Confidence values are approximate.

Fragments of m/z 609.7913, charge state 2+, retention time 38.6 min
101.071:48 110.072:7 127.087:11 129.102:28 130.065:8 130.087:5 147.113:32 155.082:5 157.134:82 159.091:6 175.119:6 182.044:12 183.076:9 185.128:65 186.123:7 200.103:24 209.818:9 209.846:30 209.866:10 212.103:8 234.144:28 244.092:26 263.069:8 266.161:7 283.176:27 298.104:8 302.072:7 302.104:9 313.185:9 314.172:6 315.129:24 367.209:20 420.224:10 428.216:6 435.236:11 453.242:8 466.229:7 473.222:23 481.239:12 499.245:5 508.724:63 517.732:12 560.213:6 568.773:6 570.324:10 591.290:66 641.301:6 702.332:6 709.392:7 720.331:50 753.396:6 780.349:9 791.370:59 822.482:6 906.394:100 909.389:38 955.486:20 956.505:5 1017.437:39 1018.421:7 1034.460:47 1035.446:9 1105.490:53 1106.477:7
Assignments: 147.113 -> y1 +K, 234.144 -> y2 +S, 420.224 -> y3 +W, 591.290 -> y5 +GN, 720.331 -> y6 +E, 791.370 -> y7 +A, 906.394 -> y8 +D, 1034.460 -> y9 +Q, 517.732 -> y9^2+, 1105.490 -> y10 +A, 185.128 -> b2 +IA, 313.185 -> b3 +Q, 428.216 -> b4 +D, 499.245 -> b5 +A, 129.102 -> y1-H2O, 130.087 -> y1-NH3, 702.332 -> y6-H2O, 1017.437 -> y9-NH3, 508.724 -> y9-H2O^2+, 481.239 -> b5-H2O, 157.134 -> a2, 200.103 -> int(AQ), 244.092 -> int(QD), 315.129 -> int(AQD), 101.071 -> imm(Q), 159.091 -> imm(W)
Top hit: IAQDAEGNWSK
Reliability: high
Competing matches: nothing close
Mods: none | Monoisotopic mass: 1217.5677 Da | Precursor mass error: +0.3 ppm | Explained intensity: 69% | Cleavages seen: 9 of 10 | Order taken from the database: G7-N8

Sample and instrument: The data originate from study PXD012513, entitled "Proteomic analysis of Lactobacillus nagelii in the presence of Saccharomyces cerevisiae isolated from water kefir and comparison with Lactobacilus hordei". The sample: organism: Liquorilactobacillus hordei; strain: TMW 1.1822; material: whole culture cells; treatment: none (single culture); time: 10 hour; medium: water kefir medium. Digested with trypsin. The fragmentation method was HCD, and the measurements were made on Q Exactive HF.